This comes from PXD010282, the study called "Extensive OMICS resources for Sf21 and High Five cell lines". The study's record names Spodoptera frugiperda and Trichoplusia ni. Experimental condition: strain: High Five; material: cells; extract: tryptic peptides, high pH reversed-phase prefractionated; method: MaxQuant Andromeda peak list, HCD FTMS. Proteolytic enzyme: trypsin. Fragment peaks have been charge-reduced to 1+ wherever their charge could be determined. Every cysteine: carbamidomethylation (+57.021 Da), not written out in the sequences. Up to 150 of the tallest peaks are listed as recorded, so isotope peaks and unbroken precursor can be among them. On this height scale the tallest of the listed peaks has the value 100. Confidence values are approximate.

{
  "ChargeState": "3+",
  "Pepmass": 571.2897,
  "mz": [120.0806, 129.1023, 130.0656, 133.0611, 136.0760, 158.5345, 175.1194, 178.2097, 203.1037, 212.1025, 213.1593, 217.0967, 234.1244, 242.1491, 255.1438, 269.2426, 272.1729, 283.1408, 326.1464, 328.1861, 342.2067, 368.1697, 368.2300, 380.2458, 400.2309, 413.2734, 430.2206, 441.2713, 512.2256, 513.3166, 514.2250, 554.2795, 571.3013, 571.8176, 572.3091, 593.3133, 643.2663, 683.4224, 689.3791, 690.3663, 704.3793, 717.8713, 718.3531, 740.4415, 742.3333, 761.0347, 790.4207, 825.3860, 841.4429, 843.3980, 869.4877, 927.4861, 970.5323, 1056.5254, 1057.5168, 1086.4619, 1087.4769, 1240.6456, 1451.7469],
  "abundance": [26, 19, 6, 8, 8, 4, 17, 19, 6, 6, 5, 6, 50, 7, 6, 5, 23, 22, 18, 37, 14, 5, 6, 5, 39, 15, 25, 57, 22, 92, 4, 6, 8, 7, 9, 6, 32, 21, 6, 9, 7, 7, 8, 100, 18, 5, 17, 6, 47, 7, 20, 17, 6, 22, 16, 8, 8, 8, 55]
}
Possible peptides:
- STHWMVTEGGLIQPR, probability 99%
Mods: none
Theoretical neutral mass: 1710.8512 Da
Precursor mass error: -2.3 ppm
Share of listed intensity explained: 40%
Backbone bonds with an ion: 12 of 14
Peptide ends: one end was not made by the enzyme
Residues whose order the peaks leave open: S1-H3
Fragment matches:
y1	175.1194
int IQ	242.1491
y2-NH3	255.1438
y2	272.1729
b3	326.1464
y3	400.2309
b4	512.2256
y4	513.3166
b5	643.2663
y6	683.4224
y7	740.4415
b6	742.3333
y8	869.4877
y9	970.5323
b10	1086.4619